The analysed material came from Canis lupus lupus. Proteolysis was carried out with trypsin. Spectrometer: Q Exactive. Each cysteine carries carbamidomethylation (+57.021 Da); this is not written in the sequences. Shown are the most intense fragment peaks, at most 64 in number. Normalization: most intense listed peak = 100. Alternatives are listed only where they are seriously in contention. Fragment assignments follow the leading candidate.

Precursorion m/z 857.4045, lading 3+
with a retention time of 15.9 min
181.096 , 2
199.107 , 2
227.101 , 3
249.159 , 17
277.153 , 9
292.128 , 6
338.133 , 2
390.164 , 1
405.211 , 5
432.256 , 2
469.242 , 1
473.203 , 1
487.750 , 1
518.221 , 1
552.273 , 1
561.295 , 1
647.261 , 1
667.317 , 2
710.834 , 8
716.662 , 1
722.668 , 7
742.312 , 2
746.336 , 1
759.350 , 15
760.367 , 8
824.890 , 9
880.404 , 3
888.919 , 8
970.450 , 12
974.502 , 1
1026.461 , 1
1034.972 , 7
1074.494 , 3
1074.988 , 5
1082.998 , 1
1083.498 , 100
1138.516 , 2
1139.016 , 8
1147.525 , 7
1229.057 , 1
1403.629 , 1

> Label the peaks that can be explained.
PE-CO internal	199.11
PE internal	227.10
a2	249.16
b2	277.15
YQ internal	292.13
PEY internal	390.16
b3	405.21
y4	432.26
y8²⁺	487.75
YQPE internal	518.22
y9²⁺	552.27
y5	561.30
PEYQE internal	647.26
y11²⁺	667.32
y12²⁺	710.83
y18³⁺	722.67
PEYQEV internal	746.34
y13²⁺	760.37
y14²⁺	824.89
y15-NH3²⁺	880.40
y15²⁺	888.92
y16²⁺	970.45
y8	974.50
y17-NH3²⁺	1026.46
y17²⁺	1034.97
y18-H2O²⁺	1074.49
y18-NH3²⁺	1074.99
y18²⁺	1083.50
y19-H2O²⁺	1138.52
y19-NH3²⁺	1139.02
y19²⁺	1147.53
y20²⁺	1229.06
y12-NH3	1403.63

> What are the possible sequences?
LYQPEYQEVSTEEQREEISGR (99%)